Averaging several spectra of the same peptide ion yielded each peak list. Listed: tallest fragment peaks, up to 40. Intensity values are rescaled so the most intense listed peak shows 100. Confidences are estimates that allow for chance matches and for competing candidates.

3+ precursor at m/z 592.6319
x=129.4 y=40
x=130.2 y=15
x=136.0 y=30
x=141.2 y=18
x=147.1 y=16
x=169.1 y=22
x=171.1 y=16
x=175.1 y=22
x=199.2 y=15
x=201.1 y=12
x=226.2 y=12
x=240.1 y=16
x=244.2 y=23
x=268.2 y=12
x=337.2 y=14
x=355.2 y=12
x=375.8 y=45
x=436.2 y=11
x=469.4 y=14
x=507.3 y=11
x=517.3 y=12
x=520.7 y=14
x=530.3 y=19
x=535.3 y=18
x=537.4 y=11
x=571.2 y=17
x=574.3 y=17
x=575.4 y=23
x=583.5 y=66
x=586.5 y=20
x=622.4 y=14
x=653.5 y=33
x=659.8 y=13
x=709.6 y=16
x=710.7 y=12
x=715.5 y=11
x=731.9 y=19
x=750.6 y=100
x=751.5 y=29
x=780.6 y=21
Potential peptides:
#1 PAAPPTSSESTPPSPQPK (99%)
Matched intensity: 46%
Interpreted peaks:
a2 141.2
y1 147.1
b2 169.1
y2-H2O 226.2
b3 240.1
y2 244.2
b4 337.2
y3-NH3 or b8^2 355.2
y7^2 375.8
y4 469.4
a6 507.3
b6 535.3
b7 622.4
y6 653.5
y7 750.6
y7 13C 751.5

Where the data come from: Biological source: Zea mays. Fragmentation type: HCD. Fragment m/z values are accurate only to about 0.5.